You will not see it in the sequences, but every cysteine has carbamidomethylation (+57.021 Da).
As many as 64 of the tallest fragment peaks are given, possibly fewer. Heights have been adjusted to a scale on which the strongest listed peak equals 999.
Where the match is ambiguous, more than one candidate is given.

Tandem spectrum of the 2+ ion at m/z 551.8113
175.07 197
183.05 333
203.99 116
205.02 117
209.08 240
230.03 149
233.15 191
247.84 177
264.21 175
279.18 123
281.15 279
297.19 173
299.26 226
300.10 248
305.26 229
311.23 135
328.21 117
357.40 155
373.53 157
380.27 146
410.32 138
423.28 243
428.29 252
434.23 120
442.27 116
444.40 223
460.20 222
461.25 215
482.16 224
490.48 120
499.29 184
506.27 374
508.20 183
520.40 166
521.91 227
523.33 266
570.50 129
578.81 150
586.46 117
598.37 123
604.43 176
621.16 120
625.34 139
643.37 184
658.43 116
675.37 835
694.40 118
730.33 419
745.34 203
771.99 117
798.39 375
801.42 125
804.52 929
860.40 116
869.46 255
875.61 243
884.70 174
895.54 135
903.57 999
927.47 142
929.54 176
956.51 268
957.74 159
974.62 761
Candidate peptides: {"KAVEAAVEASK": 0.99}
Modified residues: none | Calculated mass: 1101.6030 Da | Precursor error: +4.6 ppm | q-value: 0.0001 | Order taken from the database: none
Ion assignments: {"281.15": "b(3)-H2O", "299.26": "b(3)", "305.26": "y(3)", "410.32": "b(4)-H2O", "428.29": "b(4)", "434.23": "y(4)", "499.29": "b(5)", "570.50": "b(6)", "604.43": "y(6)", "658.43": "y(7)-NH3", "675.37": "y(7)", "798.39": "b(8)", "804.52": "y(8)", "869.46": "b(9)", "903.57": "y(9)", "956.51": "b(10)", "974.62": "y(10)"}

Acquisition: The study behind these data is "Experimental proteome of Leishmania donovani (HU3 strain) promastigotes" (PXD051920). Sample: Leishmania donovani. Sample details: strain: HU3; material: promastigote cells; time: mid-logarithmic growth phase; medium: RPMI with 10% fetal bovine serum and hemin. The digestion used trypsin. Analysis was carried out on LTQ Orbitrap Velos. The fragment scans are low resolution (about ±0.5 m/z).